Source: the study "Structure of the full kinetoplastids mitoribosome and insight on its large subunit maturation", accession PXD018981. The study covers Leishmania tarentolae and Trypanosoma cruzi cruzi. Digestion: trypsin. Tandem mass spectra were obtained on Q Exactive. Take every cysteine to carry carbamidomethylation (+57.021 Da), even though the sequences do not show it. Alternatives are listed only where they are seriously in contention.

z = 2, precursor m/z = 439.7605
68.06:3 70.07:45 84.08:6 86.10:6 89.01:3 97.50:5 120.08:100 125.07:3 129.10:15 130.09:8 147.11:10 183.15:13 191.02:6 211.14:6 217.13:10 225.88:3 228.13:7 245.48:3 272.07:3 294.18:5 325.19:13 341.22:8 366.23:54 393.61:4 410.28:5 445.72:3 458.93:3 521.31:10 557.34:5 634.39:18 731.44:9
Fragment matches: 147.11 y1; 294.18 y2; 521.31 y4; 634.39 y5; 731.44 y6; 366.23 y6++; 129.10 y1-H2O; 130.09 y1-NH3; 217.13 a2; 183.15 internal PL-CO; 211.14 internal PL; 228.13 internal LN; 325.19 internal PLN; 341.22 internal LNL; 70.07 Imm-P; 84.08 Imm-K-NH3; 86.10 Imm-L/I; 120.08 Imm-F
Candidates:
#1 FPLNLFK	99%
Modified residues: none | Elemental formula: C45H67N9O9 | Monoisotopic mass: 877.5062 Da | Precursor error: +0.3 ppm | Backbone bonds with an ion: 5 of 6 | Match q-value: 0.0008